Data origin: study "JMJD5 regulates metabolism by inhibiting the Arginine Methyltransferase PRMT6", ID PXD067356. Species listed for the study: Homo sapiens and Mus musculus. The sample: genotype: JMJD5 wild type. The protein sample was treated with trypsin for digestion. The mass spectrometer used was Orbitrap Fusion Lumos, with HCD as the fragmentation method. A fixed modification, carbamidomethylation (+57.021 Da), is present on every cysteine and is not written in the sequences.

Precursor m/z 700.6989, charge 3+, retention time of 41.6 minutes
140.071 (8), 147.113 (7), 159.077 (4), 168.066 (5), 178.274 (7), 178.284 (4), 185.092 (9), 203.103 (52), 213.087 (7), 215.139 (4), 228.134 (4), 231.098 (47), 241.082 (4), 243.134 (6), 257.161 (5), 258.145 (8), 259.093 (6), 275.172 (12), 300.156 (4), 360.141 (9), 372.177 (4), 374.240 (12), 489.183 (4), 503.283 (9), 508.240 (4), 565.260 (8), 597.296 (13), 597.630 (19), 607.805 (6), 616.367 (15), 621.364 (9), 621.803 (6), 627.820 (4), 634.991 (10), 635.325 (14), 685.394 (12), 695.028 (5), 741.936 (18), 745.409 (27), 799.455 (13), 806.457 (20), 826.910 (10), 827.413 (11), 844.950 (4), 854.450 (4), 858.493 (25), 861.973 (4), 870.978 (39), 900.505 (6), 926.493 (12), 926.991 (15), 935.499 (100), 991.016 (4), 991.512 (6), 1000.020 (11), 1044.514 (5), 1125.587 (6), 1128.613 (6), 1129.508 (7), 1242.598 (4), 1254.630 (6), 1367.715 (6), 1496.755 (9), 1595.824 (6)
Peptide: TEEEELQRNLLELEVQK
Assignment confidence: confident
Modified residues: none; Mass error: +0.1 ppm; Explained intensity: 74%; Bond coverage: 16 of 16; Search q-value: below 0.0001; From protein: Outer kinetochore KNL1 complex subunit KNL1 (KNL1, Q8NG31); Taxon: Homo sapiens; Measured neutral mass: 2099.075 Da; Order taken from the database: none
Fragment assignments:
140.071 8 unassigned
147.113 7 y1
159.077 4 unassigned
168.066 5 unassigned
178.274 7 unassigned
178.284 4 unassigned
185.092 9 unassigned
203.103 52 a2
213.087 7 b2-18
215.139 4 int EL-28
228.134 4 int NL
231.098 47 b2
241.082 4 int EE-18
243.134 6 int EL
257.161 5 y2-18
258.145 8 y2-17
259.093 6 int EE
275.172 12 y2
300.156 4 unassigned
360.141 9 b3
372.177 4 int EEL
374.240 12 y3
489.183 4 b4
503.283 9 y4
508.240 4 b8^2
565.260 8 b9^2
597.296 13 unassigned
597.630 19 unassigned
607.805 6 unassigned
616.367 15 y5
621.364 9 y10^2
621.803 6 b10^2
627.820 4 unassigned
634.991 10 unassigned
635.325 14 unassigned
685.394 12 y11^2
695.028 5 p-17^3
741.936 18 y12^2
745.409 27 y6
799.455 13 unassigned
806.457 20 y13^2
826.910 10 unassigned
827.413 11 unassigned
844.950 4 unassigned
854.450 4 unassigned
858.493 25 y7
861.973 4 y14-18^2
870.978 39 y14^2
900.505 6 unassigned
926.493 12 y15-18^2
926.991 15 y15-17^2
935.499 100 y15^2
991.016 4 y16-18^2
991.512 6 y16-17^2
1000.020 11 y16^2
1044.514 5 unassigned
1125.587 6 unassigned
1128.613 6 unassigned
1129.508 7 b9
1242.598 4 b10
1254.630 6 unassigned
1367.715 6 unassigned
1496.755 9 unassigned
1595.824 6 unassigned